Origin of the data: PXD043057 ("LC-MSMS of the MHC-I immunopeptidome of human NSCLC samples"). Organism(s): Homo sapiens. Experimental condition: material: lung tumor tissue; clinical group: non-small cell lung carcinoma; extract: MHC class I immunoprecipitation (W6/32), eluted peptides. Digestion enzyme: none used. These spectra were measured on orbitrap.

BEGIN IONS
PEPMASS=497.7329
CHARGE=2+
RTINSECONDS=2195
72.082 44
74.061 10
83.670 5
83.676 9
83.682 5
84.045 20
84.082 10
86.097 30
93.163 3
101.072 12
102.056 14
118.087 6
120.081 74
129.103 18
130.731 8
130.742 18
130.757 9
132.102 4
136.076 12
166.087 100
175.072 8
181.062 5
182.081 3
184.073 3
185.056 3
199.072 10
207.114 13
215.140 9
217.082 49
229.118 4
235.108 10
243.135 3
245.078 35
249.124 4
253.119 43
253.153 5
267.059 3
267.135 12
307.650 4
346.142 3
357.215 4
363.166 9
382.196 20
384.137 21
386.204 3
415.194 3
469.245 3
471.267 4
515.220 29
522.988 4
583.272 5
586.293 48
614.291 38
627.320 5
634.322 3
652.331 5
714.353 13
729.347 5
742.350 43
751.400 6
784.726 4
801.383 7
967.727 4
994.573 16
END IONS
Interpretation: DERNVQSF [confident]
Calculated mass: 993.4516 Da; Precursor mass error: -0.3 ppm; Matched intensity: 63%; Backbone bonds with an ion: 5 of 7; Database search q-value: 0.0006; Protein's organism: Homo sapiens
What each peak is: 72.082 Imm-V; 84.045 Imm-E-H2O; 101.072 Imm-Q; 102.056 Imm-E; 120.081 Imm-F; 166.087 y1; 217.082 a2; 235.108 y2-H2O; 245.078 b2; 253.119 y2; 307.650 b5^2; 363.166 y3-H2O; 415.194 b7^2; 515.220 b4; 586.293 a5; 614.291 b5; 714.353 a6; 742.350 b6